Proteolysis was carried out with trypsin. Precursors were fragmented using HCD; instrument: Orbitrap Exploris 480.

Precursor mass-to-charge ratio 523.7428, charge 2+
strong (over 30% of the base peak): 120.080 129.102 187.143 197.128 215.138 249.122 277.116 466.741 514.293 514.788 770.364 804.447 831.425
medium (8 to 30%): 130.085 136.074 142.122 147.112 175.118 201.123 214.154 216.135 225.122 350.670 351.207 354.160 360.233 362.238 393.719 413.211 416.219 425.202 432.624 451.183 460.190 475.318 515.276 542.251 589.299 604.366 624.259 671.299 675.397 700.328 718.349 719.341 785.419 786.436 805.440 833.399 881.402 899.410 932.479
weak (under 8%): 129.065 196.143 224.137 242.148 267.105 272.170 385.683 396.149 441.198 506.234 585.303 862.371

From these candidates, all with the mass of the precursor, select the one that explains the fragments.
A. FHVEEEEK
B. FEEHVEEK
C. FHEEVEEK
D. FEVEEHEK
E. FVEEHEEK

FEVEEHEK, listed as D.

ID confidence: 99%
Ion assignments: 120.08 imm. F, 770.36 y6, 249.12 a2, 277.12 b2, 129.10 y1-H2O, 147.11 y1, 671.30 y5, 899.41 y7, 130.09 y1-NH3, 413.21 y3, 542.25 y4, 881.40 y7-H2O, 441.20 y7-H2O²⁺, 396.15 internal-EEH, 385.68 y6²⁺